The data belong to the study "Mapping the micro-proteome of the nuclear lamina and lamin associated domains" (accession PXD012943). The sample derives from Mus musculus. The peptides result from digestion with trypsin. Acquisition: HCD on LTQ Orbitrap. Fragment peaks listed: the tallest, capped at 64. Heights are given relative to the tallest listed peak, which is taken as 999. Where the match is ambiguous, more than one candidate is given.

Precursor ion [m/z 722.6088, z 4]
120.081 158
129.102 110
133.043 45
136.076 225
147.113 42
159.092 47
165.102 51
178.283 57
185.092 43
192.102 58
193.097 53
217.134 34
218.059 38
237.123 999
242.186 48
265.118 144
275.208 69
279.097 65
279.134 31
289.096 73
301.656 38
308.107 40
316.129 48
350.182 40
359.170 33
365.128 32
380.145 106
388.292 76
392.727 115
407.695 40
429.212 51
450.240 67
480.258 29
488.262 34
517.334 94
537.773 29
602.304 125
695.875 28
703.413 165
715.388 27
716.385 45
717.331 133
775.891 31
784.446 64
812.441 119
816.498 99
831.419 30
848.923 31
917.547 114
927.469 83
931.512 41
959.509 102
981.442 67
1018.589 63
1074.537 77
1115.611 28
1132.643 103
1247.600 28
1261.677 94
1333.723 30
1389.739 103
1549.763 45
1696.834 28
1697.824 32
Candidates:
- TYDPFSRNPLFC(cam)GAENTTLWELKK	99%
Modified residues: carbamidomethylation on C12; Formula: C131H195N33O39S; Mass error: +1.7 ppm; Share of listed intensity explained: 70%; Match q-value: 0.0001; Order taken from the database: T1-Y2, P4-N8, P9-L10, G13-A14
Fragment matches: {"F immonium": 120.081, "y1-H2O": 129.102, "C(cam) immonium": 133.043, "Y immonium": 136.076, "y1": 147.113, "W immonium": 159.092, "internal C(cam)G": 218.059, "a2": 237.123, "internal LK": 242.186, "b2": 265.118, "y2": 275.208, "internal YD": 279.097, "internal C(cam)GA": 289.096, "internal FC(cam)": 308.107, "internal WE": 316.129, "internal FC(cam)G": 365.128, "b3": 380.145, "y3": 388.292, "internal LWE": 429.212, "internal PFSR": 488.262, "y4": 517.334, "internal PFSRN": 602.304, "y5": 703.413, "y6": 816.498, "y14++": 848.923, "y7": 917.547, "b8": 981.442, "y8": 1018.589, "y9-NH3": 1115.611, "y9": 1132.643, "y10": 1261.677, "y12": 1389.739, "y13": 1549.763, "y14": 1696.834, "y14 M+1": 1697.824}